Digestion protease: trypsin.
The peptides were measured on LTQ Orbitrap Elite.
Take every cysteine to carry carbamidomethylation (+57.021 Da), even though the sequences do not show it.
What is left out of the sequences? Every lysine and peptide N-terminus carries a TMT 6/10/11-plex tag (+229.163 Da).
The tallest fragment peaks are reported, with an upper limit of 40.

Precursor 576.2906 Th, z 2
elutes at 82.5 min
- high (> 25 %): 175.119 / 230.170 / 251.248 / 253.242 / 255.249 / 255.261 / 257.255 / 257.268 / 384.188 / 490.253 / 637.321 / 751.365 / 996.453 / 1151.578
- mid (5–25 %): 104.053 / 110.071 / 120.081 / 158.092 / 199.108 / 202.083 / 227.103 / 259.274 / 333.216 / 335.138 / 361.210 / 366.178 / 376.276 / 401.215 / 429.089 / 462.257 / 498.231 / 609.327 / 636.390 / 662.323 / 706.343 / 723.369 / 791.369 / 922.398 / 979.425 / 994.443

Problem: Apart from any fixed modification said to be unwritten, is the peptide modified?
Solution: No, nothing to report.

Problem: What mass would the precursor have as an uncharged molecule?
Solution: M = (m/z − 1.00728) × 2 = 1150.567 Da.

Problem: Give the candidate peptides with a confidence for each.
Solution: MEFNPER (prob. 99%)

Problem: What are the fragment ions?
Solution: 230.17 = cleaved tag, 175.12 = y(1), 490.25 = b(2), 751.37 = b(4), 1151.58 = prec, 637.32 = b(3), 384.19 = y(3)-NH3, 361.21 = b(1), 498.23 = y(4)-NH3, 120.08 = imm(F), 662.32 = y(5), 723.37 = a(4), 401.22 = y(3), 333.22 = a(1), 791.37 = y(6), 609.33 = a(3), 158.09 = y(1)-NH3, 104.05 = imm(M), 462.26 = a(2)

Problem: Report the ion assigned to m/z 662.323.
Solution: m/z 662.323 is assigned as y(5), that is, the last 5 residues (FNPER), charge 1+.